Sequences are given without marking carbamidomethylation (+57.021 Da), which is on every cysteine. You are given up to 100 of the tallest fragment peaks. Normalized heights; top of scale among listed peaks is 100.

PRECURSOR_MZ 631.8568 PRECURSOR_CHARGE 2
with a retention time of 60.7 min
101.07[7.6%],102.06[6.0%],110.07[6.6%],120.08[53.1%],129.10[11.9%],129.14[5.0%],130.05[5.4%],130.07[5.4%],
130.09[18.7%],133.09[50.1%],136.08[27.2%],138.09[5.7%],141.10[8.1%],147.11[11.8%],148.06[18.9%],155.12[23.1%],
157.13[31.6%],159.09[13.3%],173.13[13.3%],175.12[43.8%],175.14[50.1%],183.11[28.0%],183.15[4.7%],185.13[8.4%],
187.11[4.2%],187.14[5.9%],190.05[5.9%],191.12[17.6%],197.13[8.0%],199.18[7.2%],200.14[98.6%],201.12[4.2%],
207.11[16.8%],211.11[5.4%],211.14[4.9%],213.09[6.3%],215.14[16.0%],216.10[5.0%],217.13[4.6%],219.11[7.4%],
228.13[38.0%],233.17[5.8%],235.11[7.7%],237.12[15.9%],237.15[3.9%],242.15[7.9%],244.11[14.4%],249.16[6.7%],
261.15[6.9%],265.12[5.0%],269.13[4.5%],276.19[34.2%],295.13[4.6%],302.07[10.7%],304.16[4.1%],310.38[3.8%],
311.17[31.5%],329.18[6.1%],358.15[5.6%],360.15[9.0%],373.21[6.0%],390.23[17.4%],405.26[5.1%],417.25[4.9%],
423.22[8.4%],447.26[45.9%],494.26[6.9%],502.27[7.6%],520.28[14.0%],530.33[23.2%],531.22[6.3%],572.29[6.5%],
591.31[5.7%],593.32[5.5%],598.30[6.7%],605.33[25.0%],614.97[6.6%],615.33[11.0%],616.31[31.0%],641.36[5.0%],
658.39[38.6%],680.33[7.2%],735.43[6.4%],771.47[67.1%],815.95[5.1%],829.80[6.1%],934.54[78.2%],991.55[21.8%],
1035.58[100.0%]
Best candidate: NLTYLQLLER - 0.99
Modifications: none
Error: -3.2 ppm
Fragment ions:
ion	m/z
imm. Q	101.07
imm. E	102.06
imm. Y	136.08
y1	175.12
int LT-CO	187.14
int LT-H2O	197.13
a2	200.14
b2-NH3	211.11
int LT	215.14
b2	228.13
int TY-CO	237.12
int LQ	242.15
int TY	265.12
y2	304.16
b3-H2O	311.17
b3	329.18
y3	417.25
y4	530.33
b5	605.33
y5-NH3	641.36
y5	658.39
y6	771.47
y7	934.54
y8	1035.58

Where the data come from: Source species: Mus musculus. Splenic dendritic cells (Flt3-L expanded) lysed; reduced (TCEP), alkylated (iodoacetamide), digested with Lys-C, trypsin and Glu-C; C18 desalted. Easy nLC 1000, 120 min gradient, Q Exactive HF positive DDA top15 HCD; technical duplicates. Proteins were digested with trypsin. Instrument of acquisition: Q Exactive HF.